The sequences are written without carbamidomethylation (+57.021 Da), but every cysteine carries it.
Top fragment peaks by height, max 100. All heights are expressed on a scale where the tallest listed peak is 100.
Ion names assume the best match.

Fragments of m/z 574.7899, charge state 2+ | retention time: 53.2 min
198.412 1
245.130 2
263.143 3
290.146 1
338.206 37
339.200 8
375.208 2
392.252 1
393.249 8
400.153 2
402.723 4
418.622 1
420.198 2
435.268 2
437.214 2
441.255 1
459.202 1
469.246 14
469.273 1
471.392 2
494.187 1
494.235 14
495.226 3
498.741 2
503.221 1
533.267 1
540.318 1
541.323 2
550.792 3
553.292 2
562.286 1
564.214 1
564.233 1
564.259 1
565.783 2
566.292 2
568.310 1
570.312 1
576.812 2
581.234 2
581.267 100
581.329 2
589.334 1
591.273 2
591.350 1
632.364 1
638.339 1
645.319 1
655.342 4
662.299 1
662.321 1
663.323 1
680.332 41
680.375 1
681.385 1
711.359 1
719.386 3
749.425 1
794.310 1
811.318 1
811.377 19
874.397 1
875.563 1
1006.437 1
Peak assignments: y2 +DR 290.146, y3 +F 437.214, y4 +G 494.235, y5 +S 581.267, y6 +V 680.332, y7 +M 811.377, b3 +(-17.03)-QLL 338.206, b4 +M 469.246, b5 +V 568.310, b6 +S 655.342, y5-NH3 564.233, y6-H2O 662.321, a4 441.255, a5 540.318, precursor-H2O++ 565.783, LM internal 245.130
Sequence: (-17.03)-QLLMVSGFDR (0.99)
PTMs: cyclisation to pyroglutamate on the N-terminus
Error: -3.8 ppm
Bond coverage: 6 of 9
From protein: Aspartate--tRNA(Asp/Asn) ligase (aspS, Q9A734)
Observed mass: 1147.565 Da
Order not shown by the fragments: Q1-L3, D9-R10

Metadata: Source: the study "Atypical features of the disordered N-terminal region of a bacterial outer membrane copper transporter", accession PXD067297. Taxonomy: Caulobacter vibrioides NA1000. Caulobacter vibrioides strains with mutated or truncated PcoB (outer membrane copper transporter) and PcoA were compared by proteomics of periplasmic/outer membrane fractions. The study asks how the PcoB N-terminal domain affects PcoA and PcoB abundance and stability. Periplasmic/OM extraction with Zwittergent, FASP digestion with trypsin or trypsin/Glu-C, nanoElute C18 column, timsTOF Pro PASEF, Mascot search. The sample: strain: NA1000; medium: PYE. Proteolysis: trypsin. Instrument for these spectra: timsTOF Pro.